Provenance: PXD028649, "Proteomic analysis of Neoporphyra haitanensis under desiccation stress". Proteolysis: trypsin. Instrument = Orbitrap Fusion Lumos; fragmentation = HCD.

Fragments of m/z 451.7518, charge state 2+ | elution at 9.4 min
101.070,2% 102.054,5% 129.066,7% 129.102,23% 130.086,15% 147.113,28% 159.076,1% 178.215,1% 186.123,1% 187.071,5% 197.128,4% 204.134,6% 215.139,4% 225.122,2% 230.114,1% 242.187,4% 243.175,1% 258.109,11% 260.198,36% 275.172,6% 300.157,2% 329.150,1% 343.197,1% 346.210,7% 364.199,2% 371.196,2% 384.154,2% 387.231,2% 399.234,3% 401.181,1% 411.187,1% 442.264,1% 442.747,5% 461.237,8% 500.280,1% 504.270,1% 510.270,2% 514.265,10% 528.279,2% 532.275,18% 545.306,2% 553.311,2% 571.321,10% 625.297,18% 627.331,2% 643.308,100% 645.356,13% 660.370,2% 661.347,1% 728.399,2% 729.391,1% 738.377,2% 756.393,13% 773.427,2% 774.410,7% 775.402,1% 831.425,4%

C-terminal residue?
Lysine (K)

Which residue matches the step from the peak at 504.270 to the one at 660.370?
The gap comes to 156.100. The residue that fits is arginine (R), residue mass 156.101.

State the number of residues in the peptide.
7 amino acid residues.

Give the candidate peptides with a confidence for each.
ELREDLK (prob. 99%)

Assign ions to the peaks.
147.113 [y1], 260.198 [y2], 504.270 [y4], 660.370 [y5], 387.231 [y6++], 399.234 [b3], 528.279 [b4], 643.308 [b5], 756.393 [b6], 129.102 [y1-H2O], 130.086 [y1-NH3], 242.187 [y2-H2O], 243.175 [y2-NH3], 225.122 [b2-H2O], 510.270 [b4-H2O], 625.297 [b5-H2O], 738.377 [b6-H2O], 102.054 [a1], 215.139 [a2], 728.399 [a6], 442.747 [prec-H2O++], 401.181 [int(RED)], 514.265 [int(LRED)]

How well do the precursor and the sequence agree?
The calculated value is m/z 451.7507, and the resulting error is +2.4 ppm.

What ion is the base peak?
m/z 643.308 represents b5, namely the first 5 residues (ELRED), charge 1+.